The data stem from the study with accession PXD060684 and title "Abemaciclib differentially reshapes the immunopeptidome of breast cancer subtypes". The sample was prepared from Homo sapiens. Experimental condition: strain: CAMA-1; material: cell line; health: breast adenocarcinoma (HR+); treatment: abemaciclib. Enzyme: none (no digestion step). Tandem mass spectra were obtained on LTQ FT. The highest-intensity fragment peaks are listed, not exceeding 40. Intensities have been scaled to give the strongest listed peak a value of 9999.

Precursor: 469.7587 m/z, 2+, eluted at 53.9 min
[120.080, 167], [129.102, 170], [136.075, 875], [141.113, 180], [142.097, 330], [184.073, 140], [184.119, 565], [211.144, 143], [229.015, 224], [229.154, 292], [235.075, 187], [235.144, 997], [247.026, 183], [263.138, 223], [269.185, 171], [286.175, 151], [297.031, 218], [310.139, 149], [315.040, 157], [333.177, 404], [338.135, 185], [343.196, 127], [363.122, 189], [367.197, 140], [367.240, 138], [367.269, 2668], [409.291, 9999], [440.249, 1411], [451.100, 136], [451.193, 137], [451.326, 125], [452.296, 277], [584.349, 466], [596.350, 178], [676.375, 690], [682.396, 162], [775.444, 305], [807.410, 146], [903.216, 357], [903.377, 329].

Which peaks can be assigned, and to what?
286.175 (y3 +PGL), 343.196 (y4 +G), 440.249 (y5 +P), 676.375 (y7 +VH), 775.444 (y8 +V), 263.138 (b2 +YV), 807.410 (b8), 235.144 (a2), 136.075 (immonium Y)

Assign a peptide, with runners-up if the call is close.
YVVHPGPGL
Match confidence: 0.99